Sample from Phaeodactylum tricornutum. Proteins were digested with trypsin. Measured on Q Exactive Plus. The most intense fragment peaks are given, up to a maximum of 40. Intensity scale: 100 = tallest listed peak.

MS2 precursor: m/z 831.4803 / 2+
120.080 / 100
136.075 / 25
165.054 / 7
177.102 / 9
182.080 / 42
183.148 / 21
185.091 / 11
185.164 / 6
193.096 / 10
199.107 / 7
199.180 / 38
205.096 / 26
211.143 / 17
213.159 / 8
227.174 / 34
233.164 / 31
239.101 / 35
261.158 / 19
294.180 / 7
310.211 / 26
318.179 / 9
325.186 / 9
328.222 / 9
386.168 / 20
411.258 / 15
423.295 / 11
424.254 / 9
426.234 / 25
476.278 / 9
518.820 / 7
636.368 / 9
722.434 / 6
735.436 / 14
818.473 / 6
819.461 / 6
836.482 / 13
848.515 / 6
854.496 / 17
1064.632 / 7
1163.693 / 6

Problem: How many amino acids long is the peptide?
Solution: The peptide has 15 residues.

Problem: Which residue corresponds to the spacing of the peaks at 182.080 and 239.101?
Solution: For a gap of 57.021, the match is glycine (G), with residue mass 57.021.

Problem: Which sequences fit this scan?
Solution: LITTPTLNPIVIFGY
Chance of being right: 99%
Alternative assignments: none found

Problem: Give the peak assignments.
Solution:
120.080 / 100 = F immonium
136.075 / 25 = Y immonium
165.054 / 7 = ?
177.102 / 9 = FG-CO internal
182.080 / 42 = y1+
183.148 / 21 = PI-CO internal
185.091 / 11 = ?
185.164 / 6 = IV-CO internal
193.096 / 10 = ?
199.107 / 7 = TP internal
199.180 / 38 = a2+
205.096 / 26 = FG internal
211.143 / 17 = PI internal
213.159 / 8 = IV internal
227.174 / 34 = b2+
233.164 / 31 = IF-CO internal
239.101 / 35 = y2+
261.158 / 19 = IF internal
294.180 / 7 = ?
310.211 / 26 = b3-H2O+
318.179 / 9 = IFG internal
325.186 / 9 = LNP internal
328.222 / 9 = b3+
386.168 / 20 = y3+
411.258 / 15 = b4-H2O+
423.295 / 11 = PIVI internal
424.254 / 9 = NPIV internal
426.234 / 25 = PTLN internal
476.278 / 9 = ?
518.820 / 7 = ?
636.368 / 9 = PTLNPI internal
722.434 / 6 = b7-H2O+
735.436 / 14 = ?
818.473 / 6 = ?
819.461 / 6 = ?
836.482 / 13 = b8-H2O+
848.515 / 6 = ?
854.496 / 17 = b8+
1064.632 / 7 = b10+
1163.693 / 6 = b11+

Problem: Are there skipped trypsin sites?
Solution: Zero missed sites.